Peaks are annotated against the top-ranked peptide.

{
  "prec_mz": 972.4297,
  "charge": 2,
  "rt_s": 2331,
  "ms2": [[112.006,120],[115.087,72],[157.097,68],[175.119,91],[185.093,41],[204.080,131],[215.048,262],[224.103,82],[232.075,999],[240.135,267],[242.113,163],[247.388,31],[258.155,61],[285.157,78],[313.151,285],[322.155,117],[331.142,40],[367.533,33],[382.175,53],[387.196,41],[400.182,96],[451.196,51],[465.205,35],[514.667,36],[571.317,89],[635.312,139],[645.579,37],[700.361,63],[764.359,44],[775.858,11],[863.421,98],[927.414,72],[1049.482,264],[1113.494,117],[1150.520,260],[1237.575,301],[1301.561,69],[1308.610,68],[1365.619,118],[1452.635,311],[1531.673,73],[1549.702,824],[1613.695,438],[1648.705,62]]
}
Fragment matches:
  175.119 y1
  322.155 y2
  451.196 y3
  635.312 y5
  764.359 y6
  927.414 y7
  1113.494 y9
  1301.561 y11
  1613.695 y15
  232.075 b2
  331.142 b3
  258.155 y2-CH4SO
  387.196 y3-CH4SO
  571.317 y5-CH4SO
  700.361 y6-CH4SO
  863.421 y7-CH4SO
  1049.482 y9-CH4SO
  1308.610 y12-CH4SO
  1365.619 y13-CH4SO
  1549.702 y15-CH4SO
  204.080 a2
  224.103 int. PSG-H2O
  242.113 int. PSG
  313.151 int. PSGA
  400.182 int. PSGAS
Peptide call: AC[+57.0215]VPSGASTGEYEALEM[+15.9949]R (99%)
Precursor mass error: +2.5 ppm | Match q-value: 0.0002 | Source protein: Enolase (eno, S5ZXQ7) | Residues whose order the peaks leave open: A1-C2, P4-A7, S8-T9, G10-E11, A14-L15

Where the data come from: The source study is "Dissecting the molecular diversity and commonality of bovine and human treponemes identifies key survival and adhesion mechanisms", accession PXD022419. Sample conditions: organism: Treponema pedis; material: cell pellet. Peptides were produced with trypsin as the protease. Spectra were acquired on Q Exactive.